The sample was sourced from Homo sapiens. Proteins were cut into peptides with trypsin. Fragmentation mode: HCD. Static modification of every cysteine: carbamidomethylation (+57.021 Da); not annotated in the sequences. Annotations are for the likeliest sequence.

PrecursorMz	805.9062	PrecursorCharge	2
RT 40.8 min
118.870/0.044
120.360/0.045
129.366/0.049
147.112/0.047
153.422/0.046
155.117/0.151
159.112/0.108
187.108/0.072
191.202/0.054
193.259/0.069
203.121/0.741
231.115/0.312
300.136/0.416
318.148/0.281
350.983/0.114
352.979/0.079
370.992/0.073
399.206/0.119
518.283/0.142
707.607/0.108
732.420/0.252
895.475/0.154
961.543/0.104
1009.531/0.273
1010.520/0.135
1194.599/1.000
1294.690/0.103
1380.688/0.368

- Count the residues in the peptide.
  A total of 14 residues.

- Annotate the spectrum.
  147.11 -> y(1) | 159.11 -> int(SV-28) | 187.11 -> int(SV) | 203.12 -> a(2) | 231.12 -> b(2) | 300.14 -> b(3)-18 | 318.15 -> b(3) | 399.21 -> b(4)-18 | 518.28 -> y(4) | 732.42 -> y(6) | 895.48 -> y(7) | 1009.53 -> y(8) | 1194.60 -> y(10) | 1380.69 -> y(12)

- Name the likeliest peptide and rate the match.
  VMSVGQNYTIELEK
Conf.: near certain

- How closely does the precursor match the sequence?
  The error is -2.7 ppm, given a calculated m/z of 805.9084.

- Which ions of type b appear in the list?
  b2 and b3.

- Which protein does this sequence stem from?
  Signal-transducing adaptor protein 1 (STAP1, Q9ULZ2), residues 229 to 242.